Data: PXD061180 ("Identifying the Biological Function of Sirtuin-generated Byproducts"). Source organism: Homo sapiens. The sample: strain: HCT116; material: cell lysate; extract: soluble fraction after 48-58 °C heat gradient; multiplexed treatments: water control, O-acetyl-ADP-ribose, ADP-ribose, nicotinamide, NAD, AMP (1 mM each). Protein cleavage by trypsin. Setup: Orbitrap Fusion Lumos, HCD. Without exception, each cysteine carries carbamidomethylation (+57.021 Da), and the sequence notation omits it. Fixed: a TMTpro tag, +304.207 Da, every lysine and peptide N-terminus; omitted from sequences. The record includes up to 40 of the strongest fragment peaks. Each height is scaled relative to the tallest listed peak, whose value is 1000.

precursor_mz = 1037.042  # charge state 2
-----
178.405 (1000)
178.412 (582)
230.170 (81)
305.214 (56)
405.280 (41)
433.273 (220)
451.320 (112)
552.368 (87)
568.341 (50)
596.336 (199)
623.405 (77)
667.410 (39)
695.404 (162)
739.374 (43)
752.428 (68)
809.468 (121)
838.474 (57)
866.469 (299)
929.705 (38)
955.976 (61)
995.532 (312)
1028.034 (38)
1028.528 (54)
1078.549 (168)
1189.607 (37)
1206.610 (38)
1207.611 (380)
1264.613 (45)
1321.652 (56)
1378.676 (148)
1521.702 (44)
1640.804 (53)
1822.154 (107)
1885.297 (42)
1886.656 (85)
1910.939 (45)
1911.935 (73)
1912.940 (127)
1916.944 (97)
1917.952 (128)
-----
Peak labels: 451.320 y1 +K, 552.368 y2 +T, 623.405 y3 +A, 809.468 y5 +GE, 995.532 y7 +GE, 1207.611 y9 +PD, 1378.676 y11 +GN, 739.374 y12(2+) +V, 1640.804 y13 +Y, 433.273 b1 +Q, 596.336 b2 +Y, 695.404 b3 +V, 752.428 b4 +G, 866.469 b5 +N, 1078.549 b7 +PD, 1264.613 b9 +GE, 1521.702 b12 +GEA, 1189.607 y9-H2O, 405.280 a1, 568.341 a2, 667.410 a3, 838.474 a5, 1028.034 precursor-H2O(2+), 1028.528 precursor-NH3(2+), 305.214 intact tag
Possible peptides:
  QYVGNPDGEGEATK [99%]
Molecular formula: C77[13C]14H143N19[15N]4O31; Calculated monoisotopic mass: 2072.0671 Da; Backbone bonds with an ion: 10 of 13; Protein match: Glucose-6-phosphate 1-dehydrogenase (G6PD, P11413); Position in protein: 307-320; Cleavage: one end was not made by the enzyme; Order not shown by the fragments: P6-D7, G8-E9, G10-E11